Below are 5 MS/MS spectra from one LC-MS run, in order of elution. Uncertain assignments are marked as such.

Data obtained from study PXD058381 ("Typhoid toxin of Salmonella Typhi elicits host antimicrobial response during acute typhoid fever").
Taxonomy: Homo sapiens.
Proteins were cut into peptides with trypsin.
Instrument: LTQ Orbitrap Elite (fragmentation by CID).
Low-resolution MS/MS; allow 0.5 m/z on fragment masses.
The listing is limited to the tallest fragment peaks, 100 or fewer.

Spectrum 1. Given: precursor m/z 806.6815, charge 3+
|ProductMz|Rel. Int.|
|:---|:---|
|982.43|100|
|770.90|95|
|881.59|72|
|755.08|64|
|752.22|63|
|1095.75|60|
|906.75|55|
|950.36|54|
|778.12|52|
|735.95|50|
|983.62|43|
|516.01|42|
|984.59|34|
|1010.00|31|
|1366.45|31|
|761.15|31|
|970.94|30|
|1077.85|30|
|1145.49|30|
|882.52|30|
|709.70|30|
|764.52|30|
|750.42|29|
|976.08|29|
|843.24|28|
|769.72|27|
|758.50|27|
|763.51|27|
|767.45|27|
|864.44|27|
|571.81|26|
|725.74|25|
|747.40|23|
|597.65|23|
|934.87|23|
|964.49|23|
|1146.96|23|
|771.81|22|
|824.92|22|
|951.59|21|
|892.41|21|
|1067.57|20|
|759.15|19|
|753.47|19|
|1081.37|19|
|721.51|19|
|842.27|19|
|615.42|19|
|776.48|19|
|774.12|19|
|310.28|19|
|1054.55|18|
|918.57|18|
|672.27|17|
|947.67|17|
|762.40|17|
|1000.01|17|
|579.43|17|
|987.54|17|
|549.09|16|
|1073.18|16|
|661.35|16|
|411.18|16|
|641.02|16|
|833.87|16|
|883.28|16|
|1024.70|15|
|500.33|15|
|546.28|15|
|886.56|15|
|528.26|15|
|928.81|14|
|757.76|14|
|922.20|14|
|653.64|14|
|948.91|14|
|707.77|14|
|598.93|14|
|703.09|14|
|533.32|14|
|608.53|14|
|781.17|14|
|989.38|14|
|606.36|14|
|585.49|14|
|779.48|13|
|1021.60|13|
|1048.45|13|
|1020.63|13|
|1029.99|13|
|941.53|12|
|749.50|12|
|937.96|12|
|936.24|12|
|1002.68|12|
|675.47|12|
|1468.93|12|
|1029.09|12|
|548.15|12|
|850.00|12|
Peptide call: [Formyl]-ETTC[Carbamidomethyl]SKESNEELTESC[Carbamidomethyl]ETKK - 55%; else ET[Formyl]TC[Carbamidomethyl]SKESNEELTESC[Carbamidomethyl]ETKK - 15%; else ETT[Formyl]C[Carbamidomethyl]SKESNEELTESC[Carbamidomethyl]ETKK - 15%
Too few site-determining ions to place the modification firmly.
Annotated peaks (best match): 752.22 = y_6, 881.59 = y_7, 982.43 = y_8, 1095.75 = y_9, 778.12 = y_13²⁺, 906.75 = y_15²⁺, 950.36 = y_16²⁺, 1029.99 = y_17²⁺, 864.44 = b_7, 533.32 = b_9²⁺, 964.49 = y_8-H2O, 1048.45 = b_9-NH3, 882.52 = y_7 isotope, 983.62 = y_8 isotope

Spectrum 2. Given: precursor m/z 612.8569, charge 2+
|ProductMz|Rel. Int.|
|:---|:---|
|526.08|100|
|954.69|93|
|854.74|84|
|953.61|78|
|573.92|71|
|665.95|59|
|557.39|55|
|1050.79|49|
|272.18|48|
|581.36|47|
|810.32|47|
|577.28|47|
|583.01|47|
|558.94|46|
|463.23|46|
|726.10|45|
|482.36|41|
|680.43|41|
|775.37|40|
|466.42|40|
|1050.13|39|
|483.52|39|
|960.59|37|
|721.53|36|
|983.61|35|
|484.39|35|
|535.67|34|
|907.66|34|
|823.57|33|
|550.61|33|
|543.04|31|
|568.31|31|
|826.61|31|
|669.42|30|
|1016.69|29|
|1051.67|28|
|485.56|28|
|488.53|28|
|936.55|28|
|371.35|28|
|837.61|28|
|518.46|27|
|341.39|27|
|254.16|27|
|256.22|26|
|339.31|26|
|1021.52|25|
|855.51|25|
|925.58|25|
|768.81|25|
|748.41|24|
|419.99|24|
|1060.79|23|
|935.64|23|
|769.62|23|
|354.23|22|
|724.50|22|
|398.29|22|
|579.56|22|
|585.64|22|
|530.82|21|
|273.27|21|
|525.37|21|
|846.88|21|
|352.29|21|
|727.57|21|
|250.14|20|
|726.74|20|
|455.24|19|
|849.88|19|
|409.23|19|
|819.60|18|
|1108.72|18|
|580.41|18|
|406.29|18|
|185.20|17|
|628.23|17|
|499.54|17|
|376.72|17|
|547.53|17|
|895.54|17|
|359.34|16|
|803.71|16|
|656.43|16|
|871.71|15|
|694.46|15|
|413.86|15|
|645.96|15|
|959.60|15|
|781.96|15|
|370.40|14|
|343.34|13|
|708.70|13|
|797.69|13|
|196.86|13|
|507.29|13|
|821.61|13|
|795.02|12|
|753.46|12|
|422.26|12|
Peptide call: [Formyl]-RGEKELLVPR - 85%
Error: +0.5 ppm
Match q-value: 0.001
Annotated peaks: 272.18 = y_2, 854.74 = y_7, 983.61 = y_8, 185.20 = b_1, 628.23 = b_5, 953.61 = b_8, 1050.79 = b_9, 254.16 = y_2-H2O, 466.42 = y_4-H2O, 482.36 = b_4-NH3, 724.50 = b_6-NH3, 935.64 = b_8-H2O, 936.55 = b_8-NH3, 343.34 = a_3, 354.23 = b_3-NH3 or y_3-NH3, 371.35 = y_3 or b_3, 1051.67 = b_9 isotope

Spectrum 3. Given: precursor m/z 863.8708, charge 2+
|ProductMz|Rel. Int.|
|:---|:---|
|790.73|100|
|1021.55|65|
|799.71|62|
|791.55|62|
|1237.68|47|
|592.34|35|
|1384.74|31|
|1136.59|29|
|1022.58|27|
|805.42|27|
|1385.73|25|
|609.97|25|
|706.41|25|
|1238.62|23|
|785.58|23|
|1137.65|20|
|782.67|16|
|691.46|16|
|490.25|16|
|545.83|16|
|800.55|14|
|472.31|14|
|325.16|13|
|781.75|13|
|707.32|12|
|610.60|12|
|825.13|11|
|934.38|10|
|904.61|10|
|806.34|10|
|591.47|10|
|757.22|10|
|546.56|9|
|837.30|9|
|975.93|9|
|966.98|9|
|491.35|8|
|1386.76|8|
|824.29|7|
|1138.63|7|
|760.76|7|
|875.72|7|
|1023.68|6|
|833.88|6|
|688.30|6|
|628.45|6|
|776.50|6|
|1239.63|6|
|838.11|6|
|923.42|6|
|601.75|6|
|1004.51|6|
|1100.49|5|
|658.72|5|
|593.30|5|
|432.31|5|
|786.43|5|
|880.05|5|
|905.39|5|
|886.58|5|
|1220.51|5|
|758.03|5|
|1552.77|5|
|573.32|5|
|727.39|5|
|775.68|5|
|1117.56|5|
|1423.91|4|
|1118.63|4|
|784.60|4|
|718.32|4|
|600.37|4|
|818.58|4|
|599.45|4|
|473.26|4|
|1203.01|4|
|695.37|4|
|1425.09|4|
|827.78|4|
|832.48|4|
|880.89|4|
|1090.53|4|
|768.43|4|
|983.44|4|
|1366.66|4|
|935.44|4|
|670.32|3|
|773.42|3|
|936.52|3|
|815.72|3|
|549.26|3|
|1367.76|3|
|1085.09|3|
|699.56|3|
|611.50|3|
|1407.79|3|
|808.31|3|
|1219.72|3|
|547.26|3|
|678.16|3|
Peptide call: [Formyl]-EGKFTDSENVC[Carbamidomethyl]QER - 85%
Error: +0.4 ppm
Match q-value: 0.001
Annotated peaks: 432.31 = y_3, 592.34 = y_4, 691.46 = y_5, 805.42 = y_6, 934.38 = y_7, 1021.55 = y_8, 1136.59 = y_9, 1237.68 = y_10, 1384.74 = y_11, 757.22 = y_12²⁺, 785.58 = y_13²⁺, 490.25 = b_4, 591.47 = b_5, 706.41 = b_6, 1004.51 = y_8-NH3, 1220.51 = y_10-NH3, 610.60 = y_10-H2O²⁺, 1366.66 = y_11-H2O, 325.16 = b_3-H2O, 472.31 = b_4-H2O, 573.32 = b_5-H2O, 1117.56 = b_10-H2O, 593.30 = y_4 isotope, 707.32 = b_6 isotope, 806.34 = y_6 isotope, 935.44 = y_7 isotope, 1022.58 = y_8 isotope, 1137.65 = y_9 isotope, 1238.62 = y_10 isotope, 1385.73 = y_11 isotope

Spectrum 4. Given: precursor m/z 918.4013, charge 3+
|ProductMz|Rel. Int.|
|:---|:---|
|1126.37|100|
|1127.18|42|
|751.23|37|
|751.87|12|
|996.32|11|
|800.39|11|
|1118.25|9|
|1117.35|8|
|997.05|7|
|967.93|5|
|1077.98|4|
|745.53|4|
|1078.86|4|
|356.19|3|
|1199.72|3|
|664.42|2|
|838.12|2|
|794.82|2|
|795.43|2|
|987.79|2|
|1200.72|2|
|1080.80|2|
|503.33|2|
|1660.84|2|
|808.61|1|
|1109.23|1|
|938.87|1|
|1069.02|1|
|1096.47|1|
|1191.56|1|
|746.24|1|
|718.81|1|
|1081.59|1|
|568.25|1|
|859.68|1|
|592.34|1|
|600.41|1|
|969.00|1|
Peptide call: C[Pyro-carbamidomethyl]VLFPYGGC[Carbamidomethyl]QGNGNKFYSEKEC[Carbamidomethyl]R - 40%
Annotated peaks: 1118.25 = y_8, 794.82 = y_13²⁺, 996.32 = y_17²⁺, 664.42 = y_17³⁺, 1126.37 = y_19²⁺, 751.23 = y_19³⁺, 1199.72 = y_20²⁺, 800.39 = y_20³⁺, 838.12 = y_21³⁺, 356.19 = b_3, 503.33 = b_4, 1117.35 = y_19-H2O²⁺

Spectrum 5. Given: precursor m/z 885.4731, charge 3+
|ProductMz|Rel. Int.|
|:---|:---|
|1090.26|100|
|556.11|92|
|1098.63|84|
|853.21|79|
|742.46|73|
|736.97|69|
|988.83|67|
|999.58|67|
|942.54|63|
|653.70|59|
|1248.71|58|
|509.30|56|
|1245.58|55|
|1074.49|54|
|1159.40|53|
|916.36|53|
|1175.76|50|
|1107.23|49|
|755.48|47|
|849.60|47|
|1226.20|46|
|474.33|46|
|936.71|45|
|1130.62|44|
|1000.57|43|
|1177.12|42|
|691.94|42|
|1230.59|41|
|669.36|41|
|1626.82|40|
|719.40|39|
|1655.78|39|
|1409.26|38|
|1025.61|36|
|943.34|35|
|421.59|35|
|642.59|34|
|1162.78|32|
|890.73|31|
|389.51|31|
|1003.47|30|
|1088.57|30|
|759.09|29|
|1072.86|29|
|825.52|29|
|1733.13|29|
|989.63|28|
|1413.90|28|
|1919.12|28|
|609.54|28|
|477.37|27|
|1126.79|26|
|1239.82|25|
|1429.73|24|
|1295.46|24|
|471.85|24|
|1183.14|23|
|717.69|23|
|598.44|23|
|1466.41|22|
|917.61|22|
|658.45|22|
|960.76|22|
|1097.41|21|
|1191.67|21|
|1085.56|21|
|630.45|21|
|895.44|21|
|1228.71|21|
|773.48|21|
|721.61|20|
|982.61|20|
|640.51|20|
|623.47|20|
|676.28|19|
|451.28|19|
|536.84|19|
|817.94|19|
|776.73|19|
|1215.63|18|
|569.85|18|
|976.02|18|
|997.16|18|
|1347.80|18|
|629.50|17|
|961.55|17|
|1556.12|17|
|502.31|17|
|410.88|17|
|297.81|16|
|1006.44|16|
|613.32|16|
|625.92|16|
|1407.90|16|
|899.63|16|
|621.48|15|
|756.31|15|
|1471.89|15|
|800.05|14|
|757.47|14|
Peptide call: TVRTPGAAANLELIFVGPQHAGNYR picked at isotope +2 - 90%
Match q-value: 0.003
Annotated peaks: 509.30 = y_4, 942.54 = y_8, 471.85 = y_8²⁺, 999.58 = y_9, 1098.63 = y_10, 1245.58 = y_11, 623.47 = y_11²⁺, 1471.89 = y_13, 825.52 = b_9, 1407.90 = b_14, 691.94 = b_20³⁺, 1072.86 = b_21²⁺, 1239.82 = b_24²⁺, 982.61 = y_9-NH3, 1228.71 = y_11-NH3, 1919.12 = b_19-NH3, 943.34 = y_8 isotope, 1000.57 = y_9 isotope